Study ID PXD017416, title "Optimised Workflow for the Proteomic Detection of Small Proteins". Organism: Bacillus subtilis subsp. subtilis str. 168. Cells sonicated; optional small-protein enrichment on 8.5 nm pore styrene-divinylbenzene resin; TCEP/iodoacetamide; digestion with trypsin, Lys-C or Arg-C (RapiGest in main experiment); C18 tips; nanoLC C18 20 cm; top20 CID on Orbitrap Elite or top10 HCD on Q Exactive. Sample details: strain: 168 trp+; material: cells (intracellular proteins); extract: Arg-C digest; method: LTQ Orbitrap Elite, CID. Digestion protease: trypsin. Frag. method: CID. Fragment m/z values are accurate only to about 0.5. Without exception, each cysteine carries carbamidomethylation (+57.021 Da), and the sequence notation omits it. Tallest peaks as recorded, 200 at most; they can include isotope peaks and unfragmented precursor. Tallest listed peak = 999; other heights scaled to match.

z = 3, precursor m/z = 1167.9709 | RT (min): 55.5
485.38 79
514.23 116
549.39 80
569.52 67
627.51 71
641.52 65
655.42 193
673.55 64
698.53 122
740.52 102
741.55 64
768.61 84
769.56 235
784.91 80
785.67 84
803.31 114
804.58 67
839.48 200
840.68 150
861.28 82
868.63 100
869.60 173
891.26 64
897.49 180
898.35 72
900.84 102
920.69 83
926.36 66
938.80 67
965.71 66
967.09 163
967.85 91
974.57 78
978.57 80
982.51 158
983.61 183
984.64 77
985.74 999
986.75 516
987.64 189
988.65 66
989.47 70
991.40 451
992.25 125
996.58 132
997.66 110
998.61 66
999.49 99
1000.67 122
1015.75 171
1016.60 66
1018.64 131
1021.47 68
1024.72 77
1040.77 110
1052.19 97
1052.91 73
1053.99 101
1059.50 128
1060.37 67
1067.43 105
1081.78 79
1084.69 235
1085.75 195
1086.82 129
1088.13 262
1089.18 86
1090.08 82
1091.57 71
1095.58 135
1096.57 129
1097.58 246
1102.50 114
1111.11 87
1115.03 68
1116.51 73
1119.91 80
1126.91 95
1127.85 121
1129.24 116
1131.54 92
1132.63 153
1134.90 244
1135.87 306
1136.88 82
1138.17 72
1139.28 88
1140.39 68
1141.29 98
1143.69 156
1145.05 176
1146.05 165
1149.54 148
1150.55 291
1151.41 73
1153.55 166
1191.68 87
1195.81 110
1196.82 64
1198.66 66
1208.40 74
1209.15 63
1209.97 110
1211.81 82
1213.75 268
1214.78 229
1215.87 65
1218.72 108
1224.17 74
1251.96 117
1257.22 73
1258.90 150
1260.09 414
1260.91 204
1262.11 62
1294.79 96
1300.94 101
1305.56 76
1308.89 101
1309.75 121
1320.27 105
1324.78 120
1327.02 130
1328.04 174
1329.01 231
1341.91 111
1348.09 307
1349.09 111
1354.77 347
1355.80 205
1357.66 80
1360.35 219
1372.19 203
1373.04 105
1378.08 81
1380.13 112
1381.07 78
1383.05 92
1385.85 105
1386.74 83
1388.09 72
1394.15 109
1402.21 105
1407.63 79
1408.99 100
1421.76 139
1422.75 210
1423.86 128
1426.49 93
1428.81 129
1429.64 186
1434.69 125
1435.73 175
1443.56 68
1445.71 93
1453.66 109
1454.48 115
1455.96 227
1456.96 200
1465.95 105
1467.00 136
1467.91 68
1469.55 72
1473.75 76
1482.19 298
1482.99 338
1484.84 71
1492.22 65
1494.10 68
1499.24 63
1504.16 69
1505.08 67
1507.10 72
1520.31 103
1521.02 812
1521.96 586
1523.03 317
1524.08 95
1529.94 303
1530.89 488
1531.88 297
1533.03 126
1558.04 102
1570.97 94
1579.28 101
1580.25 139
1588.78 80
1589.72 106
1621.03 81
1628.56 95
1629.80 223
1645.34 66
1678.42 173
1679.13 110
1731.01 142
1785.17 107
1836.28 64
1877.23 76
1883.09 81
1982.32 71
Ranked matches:
  LVLNVGYSHPVEIVPEEGIEIEVPSQ[Deamidated]TKVVVK (confidence 35%)
Observed mass: 3500.891 Da
Assigned peaks: 673.55 y6, 938.80 b17^2, 965.71 b9-18, 967.09 b18^2, 983.61 b9, 984.64 b9 13C, 991.40 y18^2, 1088.13 b20^2, 1135.87 b21-18^2, 1145.05 b21^2, 1209.15 b22^2, 1211.81 y22^2, 1258.90 b23^2, 1260.09 y23^2, 1308.89 b12, 1328.04 y12, 1329.01 y24^2, 1421.76 b13, 1465.95 b27^2, 1521.02 b14, 1521.96 b14 13C, 1529.94 b28^2, 1982.32 y18